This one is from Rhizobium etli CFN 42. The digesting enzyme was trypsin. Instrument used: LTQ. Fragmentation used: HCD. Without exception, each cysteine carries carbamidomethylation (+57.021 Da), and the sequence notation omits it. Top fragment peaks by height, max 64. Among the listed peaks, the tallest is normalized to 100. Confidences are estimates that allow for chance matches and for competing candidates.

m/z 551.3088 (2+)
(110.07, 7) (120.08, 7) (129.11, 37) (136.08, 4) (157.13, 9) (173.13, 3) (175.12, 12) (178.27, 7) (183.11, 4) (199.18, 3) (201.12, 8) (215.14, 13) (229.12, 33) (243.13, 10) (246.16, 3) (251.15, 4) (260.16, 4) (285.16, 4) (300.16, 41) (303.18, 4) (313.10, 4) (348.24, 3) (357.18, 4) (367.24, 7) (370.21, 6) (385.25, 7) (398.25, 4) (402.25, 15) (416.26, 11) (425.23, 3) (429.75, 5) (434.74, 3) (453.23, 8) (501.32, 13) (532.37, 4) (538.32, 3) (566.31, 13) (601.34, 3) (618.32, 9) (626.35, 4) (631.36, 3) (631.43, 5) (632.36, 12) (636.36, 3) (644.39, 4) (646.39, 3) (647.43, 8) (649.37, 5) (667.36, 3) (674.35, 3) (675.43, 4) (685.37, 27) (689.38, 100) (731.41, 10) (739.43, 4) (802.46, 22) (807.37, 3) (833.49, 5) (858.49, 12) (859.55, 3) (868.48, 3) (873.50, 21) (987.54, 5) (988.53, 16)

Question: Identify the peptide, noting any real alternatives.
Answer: LDAIGMVGVAR
Confidence: secure

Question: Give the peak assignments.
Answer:
175.12: y1
246.16: y2
402.25: y4
501.32: y5
632.36: y6
689.38: y7
802.46: y8
873.50: y9
988.53: y10
229.12: b2
300.16: b3
201.12: a2
357.18: int DAIG

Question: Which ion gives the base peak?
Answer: mz=689.38; ion=y7; description=the last 7 residues (GMVGVAR), charge 1+